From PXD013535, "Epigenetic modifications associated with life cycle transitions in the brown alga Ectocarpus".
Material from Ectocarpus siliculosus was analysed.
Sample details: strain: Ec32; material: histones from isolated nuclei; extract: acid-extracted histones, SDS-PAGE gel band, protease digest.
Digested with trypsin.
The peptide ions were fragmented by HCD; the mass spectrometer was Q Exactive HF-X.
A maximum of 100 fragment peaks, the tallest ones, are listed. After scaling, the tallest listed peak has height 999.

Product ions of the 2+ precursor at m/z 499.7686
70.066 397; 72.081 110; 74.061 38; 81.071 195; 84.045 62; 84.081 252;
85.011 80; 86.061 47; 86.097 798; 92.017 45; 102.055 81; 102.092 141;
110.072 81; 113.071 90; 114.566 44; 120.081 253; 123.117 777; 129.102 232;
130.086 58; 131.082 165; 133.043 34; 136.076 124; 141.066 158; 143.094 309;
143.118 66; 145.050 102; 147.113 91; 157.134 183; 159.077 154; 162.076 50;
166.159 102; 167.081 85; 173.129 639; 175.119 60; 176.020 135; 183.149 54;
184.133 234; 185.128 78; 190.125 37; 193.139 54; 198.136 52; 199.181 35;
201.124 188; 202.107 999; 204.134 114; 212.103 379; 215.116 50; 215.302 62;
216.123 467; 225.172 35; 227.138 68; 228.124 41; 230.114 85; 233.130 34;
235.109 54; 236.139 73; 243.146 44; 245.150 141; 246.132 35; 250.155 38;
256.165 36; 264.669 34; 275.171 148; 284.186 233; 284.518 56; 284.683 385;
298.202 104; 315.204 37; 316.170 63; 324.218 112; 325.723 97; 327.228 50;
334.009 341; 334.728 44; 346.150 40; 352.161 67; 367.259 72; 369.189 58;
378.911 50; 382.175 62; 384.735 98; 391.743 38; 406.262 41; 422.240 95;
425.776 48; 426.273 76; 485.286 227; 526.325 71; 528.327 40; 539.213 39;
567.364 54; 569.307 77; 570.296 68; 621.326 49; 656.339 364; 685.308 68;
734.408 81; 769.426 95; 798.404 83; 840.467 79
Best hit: GTAISFFAGK
Certainty: firm, 99%
Mods: none; Calculated monoisotopic mass: 997.5233 Da; Precursor error: -0.6 ppm; Intensity explained: 27%; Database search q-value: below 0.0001; Source protein: RNA helicase (Esi_0007_0206, D8LRW1); Residues: 404-413; Taxon: Ectocarpus siliculosus; Observed mass: 997.523 Da; Order not fixed by the main ion series: G1-T2
Peak assignments: 74.061 -> imm T | 84.081 -> imm K-NH3 | 86.097 -> imm L/I | 120.081 -> imm F | 129.102 -> y1-H2O | 130.086 -> y1-NH3 | 131.082 -> a2 | 141.066 -> b2-H2O | 147.113 -> y1 | 159.077 -> b2 | 204.134 -> y2 | 212.103 -> b3-H2O | 230.114 -> b3 | 275.171 -> y3 | 382.175 -> SFF internal | 422.240 -> y4 | 569.307 -> y5 | 656.339 -> y6 | 769.426 -> y7 | 840.467 -> y8